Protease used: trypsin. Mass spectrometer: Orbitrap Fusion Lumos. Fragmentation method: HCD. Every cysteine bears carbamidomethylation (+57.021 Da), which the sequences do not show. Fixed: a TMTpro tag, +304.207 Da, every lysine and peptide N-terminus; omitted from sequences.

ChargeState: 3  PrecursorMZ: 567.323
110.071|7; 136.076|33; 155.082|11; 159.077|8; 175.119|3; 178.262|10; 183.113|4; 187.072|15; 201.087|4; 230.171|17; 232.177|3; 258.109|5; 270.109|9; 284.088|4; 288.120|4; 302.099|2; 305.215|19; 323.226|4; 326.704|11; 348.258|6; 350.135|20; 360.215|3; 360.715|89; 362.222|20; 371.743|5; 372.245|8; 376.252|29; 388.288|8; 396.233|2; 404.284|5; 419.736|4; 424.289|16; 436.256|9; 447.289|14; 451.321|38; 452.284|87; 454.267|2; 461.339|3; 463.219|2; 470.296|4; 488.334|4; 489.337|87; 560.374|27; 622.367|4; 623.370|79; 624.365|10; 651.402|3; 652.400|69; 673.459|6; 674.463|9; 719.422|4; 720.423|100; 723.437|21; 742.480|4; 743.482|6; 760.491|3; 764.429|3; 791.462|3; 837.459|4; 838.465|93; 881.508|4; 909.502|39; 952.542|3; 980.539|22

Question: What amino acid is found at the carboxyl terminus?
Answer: Lysine, K.

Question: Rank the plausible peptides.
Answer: ALYADAAPGDK
ID confidence: confident
Alternative assignments: none

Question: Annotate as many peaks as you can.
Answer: 720.423 -> y4, 838.465 -> b5, 360.715 -> y4++, 489.337 -> b2, 623.370 -> y3, 652.400 -> b3, 909.502 -> b6, 451.321 -> y1, 136.076 -> imm Y, 376.252 -> b1, 980.539 -> b7, 723.437 -> b4, 350.135 -> int YAD, 305.215 -> cleaved tag, 187.072 -> int AD, 155.082 -> int PG, 270.109 -> int PGD, 159.077 -> int AD-CO, 348.258 -> a1, 258.109 -> int ADA, 881.508 -> a6, 791.462 -> y5, 952.542 -> a7, 461.339 -> a2, 396.233 -> y5++, 463.219 -> int LYAD

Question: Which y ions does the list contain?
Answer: y1, y3, y4 and y5.